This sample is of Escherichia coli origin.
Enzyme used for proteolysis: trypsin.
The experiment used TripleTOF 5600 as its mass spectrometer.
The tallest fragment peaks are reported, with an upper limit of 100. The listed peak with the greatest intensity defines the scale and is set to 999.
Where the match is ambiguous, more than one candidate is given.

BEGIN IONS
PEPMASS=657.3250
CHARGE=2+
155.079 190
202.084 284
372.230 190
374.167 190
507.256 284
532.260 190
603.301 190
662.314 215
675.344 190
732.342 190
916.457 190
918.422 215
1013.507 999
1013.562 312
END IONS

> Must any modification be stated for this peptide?
Yes, this peptide has carbamidomethylation on C9.

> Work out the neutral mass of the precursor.
Neutral mass: 1312.635 Da; formula: (m/z − 1.00728) × 2.

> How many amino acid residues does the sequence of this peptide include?
It has 12 residues.

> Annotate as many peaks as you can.
372.230 y3 +PQK
532.260 y4 +C[Carbamidomethyl]
603.301 y5 +A
732.342 y6 +E
916.457 y8 +AL
1013.507 y9 +P
507.256 y9++
202.084 b2 +SN

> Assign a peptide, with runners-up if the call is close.
SNVPALEAC[Carbamidomethyl]PQK
Reliability: probable

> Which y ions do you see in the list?
y3, y4, y5, y6, y8 and y9.